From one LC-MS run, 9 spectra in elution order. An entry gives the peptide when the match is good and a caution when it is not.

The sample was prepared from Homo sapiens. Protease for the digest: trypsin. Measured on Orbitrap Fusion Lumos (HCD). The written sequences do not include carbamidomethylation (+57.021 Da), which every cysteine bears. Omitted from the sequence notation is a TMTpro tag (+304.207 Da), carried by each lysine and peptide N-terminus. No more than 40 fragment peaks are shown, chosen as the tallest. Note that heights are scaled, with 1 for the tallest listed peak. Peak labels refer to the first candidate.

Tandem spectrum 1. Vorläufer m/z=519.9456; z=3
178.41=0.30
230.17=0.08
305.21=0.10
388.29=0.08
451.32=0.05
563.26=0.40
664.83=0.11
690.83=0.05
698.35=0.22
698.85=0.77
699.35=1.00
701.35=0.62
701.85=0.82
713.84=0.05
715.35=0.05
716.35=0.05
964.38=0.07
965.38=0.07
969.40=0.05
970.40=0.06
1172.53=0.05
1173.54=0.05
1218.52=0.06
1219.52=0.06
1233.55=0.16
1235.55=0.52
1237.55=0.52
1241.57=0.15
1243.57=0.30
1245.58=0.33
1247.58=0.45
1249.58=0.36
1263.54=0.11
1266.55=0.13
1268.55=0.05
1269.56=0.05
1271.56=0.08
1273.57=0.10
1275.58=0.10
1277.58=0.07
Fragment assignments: none made
Best candidate: unassigned

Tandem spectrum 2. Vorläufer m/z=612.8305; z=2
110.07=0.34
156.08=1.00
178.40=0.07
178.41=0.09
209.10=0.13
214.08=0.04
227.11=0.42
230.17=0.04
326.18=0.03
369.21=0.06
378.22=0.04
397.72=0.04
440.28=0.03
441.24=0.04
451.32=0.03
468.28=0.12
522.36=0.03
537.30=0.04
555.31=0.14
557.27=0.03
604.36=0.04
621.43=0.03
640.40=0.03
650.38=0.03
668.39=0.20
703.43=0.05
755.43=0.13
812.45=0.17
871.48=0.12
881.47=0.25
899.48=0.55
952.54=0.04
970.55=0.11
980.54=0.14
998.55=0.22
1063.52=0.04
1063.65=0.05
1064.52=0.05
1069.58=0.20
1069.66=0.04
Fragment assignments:
* 156.08 = y1
* 227.11 = y2
* 326.18 = y3
* 557.27 = y6
* 468.28 = b1
* 555.31 = b2
* 668.39 = b3
* 755.43 = b4
* 812.45 = b5
* 899.48 = b6
* 998.55 = b7
* 1069.58 = b8
* 209.10 = y2-H2O
* 537.30 = b2-H2O
* 650.38 = b3-H2O
* 881.47 = b6-H2O
* 980.54 = b7-H2O
* 440.28 = a1
* 640.40 = a3
* 871.48 = a6
* 970.55 = a7
* 110.07 = Imm-H
Best candidate: YSLSGSVAH
Assignment confidence: 99%
Lower-ranked matches: none
Mods: only the fixed ones
Theoretical neutral mass: 1223.6471 Da
Backbone bonds with an ion: 8 of 8
From protein: SURP and G-patch domain-containing protein 2 (SUGP2, Q8IX01)
Protein positions: 63-71
Termini: one end was not made by the enzyme

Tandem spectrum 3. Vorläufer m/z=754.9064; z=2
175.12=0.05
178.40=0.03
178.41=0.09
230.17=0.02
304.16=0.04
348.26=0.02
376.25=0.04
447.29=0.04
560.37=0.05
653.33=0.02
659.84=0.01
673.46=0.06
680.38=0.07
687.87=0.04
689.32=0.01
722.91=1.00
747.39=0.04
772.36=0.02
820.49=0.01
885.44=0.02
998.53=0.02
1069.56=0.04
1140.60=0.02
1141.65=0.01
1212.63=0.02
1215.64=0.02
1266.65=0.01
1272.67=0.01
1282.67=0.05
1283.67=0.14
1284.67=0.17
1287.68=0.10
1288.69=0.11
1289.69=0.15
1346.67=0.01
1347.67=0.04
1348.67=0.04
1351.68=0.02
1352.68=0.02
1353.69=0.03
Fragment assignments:
* 175.12 = y1
* 304.16 = y2
* 689.32 = y5
* 376.25 = b1
* 447.29 = b2
* 560.37 = b3
* 673.46 = b4
* 820.49 = b5
* 772.36 = y6-CH4SO
* 885.44 = y7-CH4SO
* 998.53 = y8-CH4SO
* 1069.56 = y9-CH4SO
* 1141.65 = b8-CH4SO
* 348.26 = a1
* 722.91 = parent-CH4SO(2+)
Best candidate: AALLM[Oxidation]QQEER
Assignment confidence: 90%
Lower-ranked matches: none
Mods: oxidation on M5
Theoretical neutral mass: 1507.7989 Da
Backbone bonds with an ion: 7 of 9
From protein: Splicing factor 3B subunit 2 (SF3B2, Q13435)
Protein positions: 154-163
Termini: one end was not made by the enzyme

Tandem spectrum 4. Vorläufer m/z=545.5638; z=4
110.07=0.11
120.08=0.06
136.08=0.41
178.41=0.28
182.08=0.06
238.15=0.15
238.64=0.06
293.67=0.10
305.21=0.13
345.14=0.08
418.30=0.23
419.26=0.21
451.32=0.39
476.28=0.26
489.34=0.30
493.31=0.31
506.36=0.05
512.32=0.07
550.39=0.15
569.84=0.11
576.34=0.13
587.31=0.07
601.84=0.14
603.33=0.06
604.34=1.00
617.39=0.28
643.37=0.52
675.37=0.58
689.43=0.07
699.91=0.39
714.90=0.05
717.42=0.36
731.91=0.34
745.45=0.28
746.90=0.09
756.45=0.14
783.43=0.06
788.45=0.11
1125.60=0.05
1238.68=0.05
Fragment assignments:
* 451.32 = y1
* 550.39 = y2
* 601.84 = y7(2+)
* 675.37 = y8(2+)
* 731.91 = y9(2+)
* 788.45 = y10(2+)
* 419.26 = b1
* 476.28 = b2
* 604.34 = b3
* 717.42 = b4
* 746.90 = b10(2+)
* 569.84 = y7-CH4SO(2+)
* 643.37 = y8-CH4SO(2+)
* 699.91 = y9-CH4SO(2+)
* 756.45 = y10-CH4SO(2+)
* 587.31 = b3-NH3
* 576.34 = a3
* 689.43 = a4
* 110.07 = Imm-H
* 120.08 = Imm-F
* 305.21 = tag ion
Best candidate: NGQLLFDRPM[Oxidation]HVK
Assignment confidence: 98%
Lower-ranked matches: none
Mods: oxidation on M10
Theoretical neutral mass: 2178.2229 Da
Backbone bonds with an ion: 9 of 12
From protein: Heterogeneous nuclear ribonucleoprotein M (HNRNPM, P52272)
Protein positions: 265-277
Termini: one end was not made by the enzyme

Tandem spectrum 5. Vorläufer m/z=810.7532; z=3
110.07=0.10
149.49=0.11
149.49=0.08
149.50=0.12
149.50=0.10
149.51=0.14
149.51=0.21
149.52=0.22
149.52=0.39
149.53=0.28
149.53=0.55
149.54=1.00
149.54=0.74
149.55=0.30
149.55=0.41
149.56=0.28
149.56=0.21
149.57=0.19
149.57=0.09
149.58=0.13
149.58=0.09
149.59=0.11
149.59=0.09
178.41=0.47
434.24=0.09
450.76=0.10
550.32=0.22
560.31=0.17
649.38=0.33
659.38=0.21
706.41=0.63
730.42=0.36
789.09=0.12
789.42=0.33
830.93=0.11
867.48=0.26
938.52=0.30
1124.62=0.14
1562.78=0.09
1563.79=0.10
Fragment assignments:
* 560.31 = y6
* 659.38 = y7
* 730.42 = y8
* 867.48 = y9
* 434.24 = y9(2+)
* 938.52 = y10
* 1124.62 = y12
* 550.32 = b3
* 649.38 = b4
* 706.41 = b5
* 1562.78 = y16-CH4SO
* 789.09 = parent-CH4SO(3+)
* 110.07 = Imm-H
* 789.42 = parent-CH4SO(3+) 13C
* 1563.79 = y16-CH4SO 13C
Best candidate: SASVGPPM[Oxidation]EESVAHAVAAVGSR at M+1
Assignment confidence: 90%
Lower-ranked matches: none
Mods: oxidation on M8
Theoretical neutral mass: 2428.2341 Da
Backbone bonds with an ion: 9 of 21
From protein: Multiple epidermal growth factor-like domains protein 8 (MEGF8, Q7Z7M0)
Protein positions: 1831-1852

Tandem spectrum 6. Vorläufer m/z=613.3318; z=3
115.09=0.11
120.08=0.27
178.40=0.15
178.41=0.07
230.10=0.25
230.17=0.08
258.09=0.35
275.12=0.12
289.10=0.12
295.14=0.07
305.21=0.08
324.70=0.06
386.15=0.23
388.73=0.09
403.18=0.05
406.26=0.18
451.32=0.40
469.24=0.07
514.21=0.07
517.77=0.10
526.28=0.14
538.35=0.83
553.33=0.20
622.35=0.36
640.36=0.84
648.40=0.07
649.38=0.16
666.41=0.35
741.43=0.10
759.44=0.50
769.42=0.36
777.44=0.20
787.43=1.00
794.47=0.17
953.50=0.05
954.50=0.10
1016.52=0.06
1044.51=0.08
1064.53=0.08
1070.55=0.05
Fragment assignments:
* 451.32 = y1
* 538.35 = y2
* 666.41 = y3
* 794.47 = y4
* 954.50 = y5
* 526.28 = y6(2+)
* 406.26 = b1
* 553.33 = b2
* 640.36 = b3
* 787.43 = b4
* 1044.51 = b6
* 648.40 = y3-H2O
* 649.38 = y3-NH3
* 324.70 = y3-H2O(2+)
* 777.44 = y4-NH3
* 388.73 = y4-H2O(2+)
* 469.24 = y5-NH3(2+)
* 517.77 = y6-NH3(2+)
* 622.35 = b3-H2O
* 769.42 = b4-H2O
* 759.44 = a4
* 1016.52 = a6
* 230.10 = int. PC-CO
* 258.09 = int. PC
* 289.10 = int. CQ
* 386.15 = int. PCQ
* 514.21 = int. PCQQ
* 120.08 = Imm-F
* 305.21 = tag ion
Best candidate: TFSFPCQQSK
Assignment confidence: 99%
Lower-ranked matches: none
Mods: only the fixed ones
Theoretical neutral mass: 1836.9690 Da
Backbone bonds with an ion: 9 of 9
From protein: Hexokinase-1 (HK1, P19367)
Protein positions: 153-162
Termini: one end was not made by the enzyme

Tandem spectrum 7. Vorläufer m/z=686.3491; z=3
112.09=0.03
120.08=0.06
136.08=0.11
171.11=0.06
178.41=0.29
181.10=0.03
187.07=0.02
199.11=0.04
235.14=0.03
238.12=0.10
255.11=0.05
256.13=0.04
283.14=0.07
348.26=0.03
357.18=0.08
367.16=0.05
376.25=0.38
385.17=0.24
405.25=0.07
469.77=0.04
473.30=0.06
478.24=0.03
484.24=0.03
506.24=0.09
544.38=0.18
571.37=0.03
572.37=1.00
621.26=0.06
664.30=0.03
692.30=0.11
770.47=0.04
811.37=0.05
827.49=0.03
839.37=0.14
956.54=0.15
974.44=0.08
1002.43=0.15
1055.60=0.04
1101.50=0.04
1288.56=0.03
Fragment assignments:
* 506.24 = y4
* 621.26 = y5
* 692.30 = y6
* 839.37 = y7
* 1002.43 = y8
* 1101.50 = y9
* 376.25 = b1
* 473.30 = b2
* 572.37 = b3
* 770.47 = b5
* 827.49 = b6
* 956.54 = b7
* 1055.60 = b8
* 255.11 = y2-NH3
* 348.26 = a1
* 544.38 = a3
* 171.11 = int. PT-CO
* 181.10 = int. PT-H2O
* 187.07 = int. GE
* 199.11 = int. PT
* 238.12 = int. PTG-H2O
* 256.13 = int. PTG
* 385.17 = int. PTGE
* 484.24 = int. PTGEV
* 112.09 = Imm-R-NH3
* 120.08 = Imm-F
* 136.08 = Imm-Y
Best candidate: APVPTGEVYFADSFD[Dehydrated]R
Assignment confidence: 75%
Lower-ranked matches: APVPTGEVYFADS[Dehydrated]FDR - 10%
Same sequence; the site is what is uncertain.
From protein: Calnexin (CANX, P27824)
Protein positions: 62-77

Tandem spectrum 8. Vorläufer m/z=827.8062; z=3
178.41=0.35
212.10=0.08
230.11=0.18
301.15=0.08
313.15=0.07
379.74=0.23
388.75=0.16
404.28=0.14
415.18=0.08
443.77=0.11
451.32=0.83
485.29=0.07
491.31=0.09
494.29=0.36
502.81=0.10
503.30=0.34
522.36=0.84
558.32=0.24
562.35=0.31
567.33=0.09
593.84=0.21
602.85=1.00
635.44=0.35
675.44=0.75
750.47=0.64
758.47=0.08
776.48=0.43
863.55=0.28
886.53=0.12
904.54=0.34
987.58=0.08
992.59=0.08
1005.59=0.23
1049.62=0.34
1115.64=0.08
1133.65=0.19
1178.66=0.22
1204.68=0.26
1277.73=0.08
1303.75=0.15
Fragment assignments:
* 451.32 = y1
* 522.36 = y2
* 635.44 = y3
* 750.47 = y4
* 863.55 = y5
* 992.59 = y6
* 1049.62 = y7
* 1178.66 = y8
* 1277.73 = y9
* 404.28 = b1
* 491.31 = b2
* 562.35 = b3
* 675.44 = b4
* 776.48 = b5
* 904.54 = b6
* 1005.59 = b7
* 1133.65 = b8
* 1204.68 = b9
* 1303.75 = b10
* 758.47 = b5-H2O
* 886.53 = b6-H2O
* 987.58 = b7-H2O
* 1115.64 = b8-H2O
* 212.10 = int. TQ-H2O
* 230.11 = int. TQ
* 301.15 = int. TQA
* 415.18 = int. VEGE
Best candidate: VSALTQTQAVEGEIDLAK
Assignment confidence: 99%
Lower-ranked matches: none
Mods: only the fixed ones
Theoretical neutral mass: 2480.3983 Da
Backbone bonds with an ion: 17 of 17
From protein: DNA replication licensing factor MCM5 (MCM5, P33992)
Protein positions: 541-558
Termini: one end was not made by the enzyme

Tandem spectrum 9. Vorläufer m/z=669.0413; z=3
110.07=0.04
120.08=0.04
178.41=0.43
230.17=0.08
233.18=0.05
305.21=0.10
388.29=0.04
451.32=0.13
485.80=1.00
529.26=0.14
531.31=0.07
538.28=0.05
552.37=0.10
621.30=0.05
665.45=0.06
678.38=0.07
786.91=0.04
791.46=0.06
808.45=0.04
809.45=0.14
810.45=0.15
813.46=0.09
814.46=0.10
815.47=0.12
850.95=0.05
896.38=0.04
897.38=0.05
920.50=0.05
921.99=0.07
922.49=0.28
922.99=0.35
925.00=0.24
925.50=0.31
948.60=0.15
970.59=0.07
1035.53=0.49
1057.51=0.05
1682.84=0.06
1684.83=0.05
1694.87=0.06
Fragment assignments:
* 451.32 = y1
* 552.37 = y2
* 665.45 = y3
* 948.60 = y6
* 531.31 = b2
* 678.38 = b3
* 791.46 = b4
* 920.50 = b5
* 1057.51 = b6
* 120.08 = Imm-F
* 305.21 = tag ion
Best candidate: PEFLEDPSVLTK and a sodium ion in place of a proton (+21.982 Da), position not fixed by the fragments
Assignment confidence: 40%
Lower-ranked matches: none